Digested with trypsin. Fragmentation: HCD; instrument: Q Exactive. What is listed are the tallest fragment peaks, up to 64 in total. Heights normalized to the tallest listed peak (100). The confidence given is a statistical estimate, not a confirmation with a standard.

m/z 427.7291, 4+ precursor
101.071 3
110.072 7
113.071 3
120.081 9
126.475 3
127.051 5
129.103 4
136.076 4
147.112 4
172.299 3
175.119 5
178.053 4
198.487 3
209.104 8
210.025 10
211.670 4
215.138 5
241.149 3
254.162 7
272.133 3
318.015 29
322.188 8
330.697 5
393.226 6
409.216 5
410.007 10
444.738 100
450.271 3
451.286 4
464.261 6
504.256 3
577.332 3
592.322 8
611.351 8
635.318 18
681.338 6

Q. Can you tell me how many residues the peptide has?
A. 15 amino acid residues.

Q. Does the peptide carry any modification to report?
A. Nope.

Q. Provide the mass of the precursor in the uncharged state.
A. The m/z less the proton mass (1.00728), all multiplied by 4, is 1706.887 Da.

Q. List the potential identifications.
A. LAHAAQLDPRPEYAR (confidence 99%)

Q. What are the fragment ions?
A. 175.119 is y1, 409.216 is y3, 635.318 is y5, 444.738 is y7++, 322.188 is b3, 393.226 is b4, 464.261 is b5, 592.322 is b6, 209.104 is internal AH, 254.162 is internal PR, 101.071 is immonium Q, 110.072 is immonium H, 136.076 is immonium Y

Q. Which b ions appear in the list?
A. b3, b4, b5 and b6.

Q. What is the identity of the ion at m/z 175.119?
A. The peak at m/z 175.119 is the ion y1, which here means the last residue (R), charge 1+.

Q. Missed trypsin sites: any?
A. None.

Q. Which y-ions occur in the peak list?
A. y1, y3, y5 and y7.